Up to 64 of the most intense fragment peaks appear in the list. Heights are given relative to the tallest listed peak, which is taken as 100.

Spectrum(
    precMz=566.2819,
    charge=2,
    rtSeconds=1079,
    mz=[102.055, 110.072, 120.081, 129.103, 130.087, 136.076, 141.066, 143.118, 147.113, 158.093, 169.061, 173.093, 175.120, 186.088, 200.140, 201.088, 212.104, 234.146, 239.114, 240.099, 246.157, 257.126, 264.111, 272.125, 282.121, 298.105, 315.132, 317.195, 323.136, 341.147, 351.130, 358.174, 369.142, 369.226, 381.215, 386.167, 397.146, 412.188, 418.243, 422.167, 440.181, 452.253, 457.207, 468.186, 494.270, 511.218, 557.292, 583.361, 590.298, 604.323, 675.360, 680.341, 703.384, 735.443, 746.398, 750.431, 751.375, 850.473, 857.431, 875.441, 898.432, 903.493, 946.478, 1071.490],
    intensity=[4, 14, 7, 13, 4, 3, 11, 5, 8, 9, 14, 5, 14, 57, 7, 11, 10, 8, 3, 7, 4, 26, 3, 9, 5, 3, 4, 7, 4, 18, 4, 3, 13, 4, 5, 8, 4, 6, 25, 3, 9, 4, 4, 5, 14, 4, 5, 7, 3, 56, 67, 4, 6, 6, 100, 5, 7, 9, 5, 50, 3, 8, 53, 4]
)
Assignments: immonium E 102.055, a2 158.093, b2-NH3 169.061, internal TA 173.093, y1 175.120, b2 186.088, internal AE 201.088, b3-H2O 239.114, b3-NH3 240.099, y2 246.157, b3 257.126, internal AEA 272.125, internal NAE 315.132, y3 317.195, a4 358.174, b4-NH3 369.142, b4 386.167, y4 418.243, b5-NH3 440.181, b5 457.207, b6-NH3 511.218, y5 604.323, y6 675.360, y7 746.398, y8-H2O 857.431, y8 875.441, y9 946.478
Shortlist:
* ANAEAAWTAAR, probability 99%
Mods: none
Cleavages seen: 9 of 10
Protein: UDP-N-acetylmuramoylalanine--D-glutamate ligase (murD, Q728U6)
Location: 266-276
Organism: Nitratidesulfovibrio vulgaris
Order not fixed by the main ion series: A1-N2

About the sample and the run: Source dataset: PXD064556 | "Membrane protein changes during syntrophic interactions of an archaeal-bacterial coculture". Species listed for the study: Nitratidesulfovibrio vulgaris str. Hildenborough and Methanococcus maripaludis S2. Conditions of this sample: material: whole cells; medium: CCMA medium, anaerobic, 37 °C; time: stationary phase. The protease used was trypsin. Instrument = Orbitrap Exploris 480; fragmentation = HCD.